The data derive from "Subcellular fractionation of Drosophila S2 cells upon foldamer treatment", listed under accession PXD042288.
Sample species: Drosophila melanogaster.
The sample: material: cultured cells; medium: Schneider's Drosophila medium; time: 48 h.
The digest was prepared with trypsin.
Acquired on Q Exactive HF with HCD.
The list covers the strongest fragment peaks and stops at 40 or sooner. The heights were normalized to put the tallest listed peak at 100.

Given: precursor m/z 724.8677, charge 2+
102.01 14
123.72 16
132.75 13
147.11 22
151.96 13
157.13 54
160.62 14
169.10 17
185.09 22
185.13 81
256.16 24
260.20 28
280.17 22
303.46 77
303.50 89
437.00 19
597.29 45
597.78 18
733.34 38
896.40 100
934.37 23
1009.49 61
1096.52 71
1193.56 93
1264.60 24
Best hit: AIAPSIYENDDIK, very high
PTMs: none
Intensity explained: 68%
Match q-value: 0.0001
Source protein: DNA replication licensing factor MCM4 (dpa, Q26454)
Protein's organism: Drosophila melanogaster
Precursor neutral mass: 1447.721 Da
Ions assigned:
147.11: y1
157.13: a2
169.10: internal AP
185.09: internal PS
185.13: b2
256.16: b3
260.20: y2
597.29: y10 2+
733.34: y6
896.40: y7
1009.49: y8
1096.52: y9
1193.56: y10
1264.60: y11